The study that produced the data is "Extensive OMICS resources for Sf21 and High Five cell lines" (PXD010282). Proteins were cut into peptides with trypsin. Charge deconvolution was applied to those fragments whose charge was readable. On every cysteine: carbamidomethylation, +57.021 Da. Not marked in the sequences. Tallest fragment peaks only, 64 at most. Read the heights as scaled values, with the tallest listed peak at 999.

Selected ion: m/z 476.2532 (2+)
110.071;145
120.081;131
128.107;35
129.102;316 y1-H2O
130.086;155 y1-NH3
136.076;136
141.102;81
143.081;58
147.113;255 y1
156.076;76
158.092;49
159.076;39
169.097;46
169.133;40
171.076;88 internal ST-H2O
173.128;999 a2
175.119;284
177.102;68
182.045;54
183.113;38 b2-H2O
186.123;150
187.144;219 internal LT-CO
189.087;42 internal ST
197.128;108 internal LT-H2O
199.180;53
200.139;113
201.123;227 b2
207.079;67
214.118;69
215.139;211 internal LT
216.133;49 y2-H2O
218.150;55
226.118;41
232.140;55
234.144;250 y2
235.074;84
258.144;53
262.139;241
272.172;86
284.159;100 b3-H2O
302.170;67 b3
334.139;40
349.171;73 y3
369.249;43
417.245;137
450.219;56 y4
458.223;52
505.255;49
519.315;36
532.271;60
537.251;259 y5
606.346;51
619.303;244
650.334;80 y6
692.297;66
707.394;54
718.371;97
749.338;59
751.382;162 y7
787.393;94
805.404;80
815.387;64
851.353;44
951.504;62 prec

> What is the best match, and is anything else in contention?
#1 SLTISTDSK - confident, 99%

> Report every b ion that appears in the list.
b2 and b3.

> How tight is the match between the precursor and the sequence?
The theoretical m/z is 476.2533, which gives an error of -0.2 ppm.